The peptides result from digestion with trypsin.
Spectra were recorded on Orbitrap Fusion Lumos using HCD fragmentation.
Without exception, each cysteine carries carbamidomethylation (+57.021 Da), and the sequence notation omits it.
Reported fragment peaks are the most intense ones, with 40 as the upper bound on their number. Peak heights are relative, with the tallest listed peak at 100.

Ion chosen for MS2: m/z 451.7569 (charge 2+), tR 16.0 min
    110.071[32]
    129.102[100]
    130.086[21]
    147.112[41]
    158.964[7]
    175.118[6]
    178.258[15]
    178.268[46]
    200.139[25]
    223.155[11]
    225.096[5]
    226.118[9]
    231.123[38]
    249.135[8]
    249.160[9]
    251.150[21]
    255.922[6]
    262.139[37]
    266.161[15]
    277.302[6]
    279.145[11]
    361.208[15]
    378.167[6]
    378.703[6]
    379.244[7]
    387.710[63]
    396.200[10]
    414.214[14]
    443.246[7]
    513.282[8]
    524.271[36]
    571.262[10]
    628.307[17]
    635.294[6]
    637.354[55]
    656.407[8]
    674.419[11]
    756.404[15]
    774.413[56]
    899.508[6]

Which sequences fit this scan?
KHLYVDK
Match probability: 99%

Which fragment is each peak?
mz,ion
110.071,Imm-H
129.102,y1-H2O
130.086,y1-NH3
147.112,y1
223.155,HL-CO internal
249.135,b2-NH3
251.150,HL internal
262.139,y2
266.161,b2
361.208,y3
378.167,YVD internal
378.703,b6²⁺
379.244,b3
387.710,y6²⁺
414.214,HLY internal
443.246,prec-NH3²⁺
513.282,HLYV internal
524.271,y4
637.354,y5
756.404,b6
774.413,y6

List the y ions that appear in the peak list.
y1, y2, y3, y4, y5 and y6.

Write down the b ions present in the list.
b2, b3 and b6.

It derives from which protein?
Succinate--CoA ligase [ADP/GDP-forming] subunit alpha, mitochondrial (SUCLG1, A0A2I3MKP1, Papio anubis), residues 48 to 54.